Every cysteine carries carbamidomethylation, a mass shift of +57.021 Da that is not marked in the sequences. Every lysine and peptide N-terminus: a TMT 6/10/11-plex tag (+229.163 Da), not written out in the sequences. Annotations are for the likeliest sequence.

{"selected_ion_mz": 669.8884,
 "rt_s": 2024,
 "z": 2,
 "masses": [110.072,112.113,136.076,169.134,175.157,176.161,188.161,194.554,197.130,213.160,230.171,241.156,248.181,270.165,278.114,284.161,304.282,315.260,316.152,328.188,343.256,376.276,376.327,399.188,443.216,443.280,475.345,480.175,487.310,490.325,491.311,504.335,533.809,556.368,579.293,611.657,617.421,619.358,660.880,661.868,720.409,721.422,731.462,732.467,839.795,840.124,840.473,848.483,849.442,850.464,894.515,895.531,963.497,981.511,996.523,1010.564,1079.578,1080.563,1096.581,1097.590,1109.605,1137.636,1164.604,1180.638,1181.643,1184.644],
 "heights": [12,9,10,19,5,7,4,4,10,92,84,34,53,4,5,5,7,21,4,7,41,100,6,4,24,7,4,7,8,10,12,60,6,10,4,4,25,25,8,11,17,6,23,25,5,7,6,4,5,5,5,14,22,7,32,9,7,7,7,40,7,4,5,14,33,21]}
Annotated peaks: y_1 376.276, cleaved tag 230.171, b_1 343.256, y_6 996.523, b_3 619.358, b_6 963.497, a_1 315.260, b_4 720.409, y_2 491.311, b_2 490.325, parent-H2O++ 660.880, y_5 849.442, b_5 848.483
Candidate sequences: {"IFETQDK": 0.98}
Calculated monoisotopic mass: 1337.7597 Da | Error: +1.9 ppm | Backbone bonds with an ion: 6 of 6 | Species: Rattus norvegicus

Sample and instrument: Species of origin: Rattus norvegicus. Recorded for this sample: material: adenohypophysis; multiplexed conditions: negative control and GnRH (gonadorelin) treated. Protein cleavage by trypsin. Acquired on Q Exactive HF with HCD.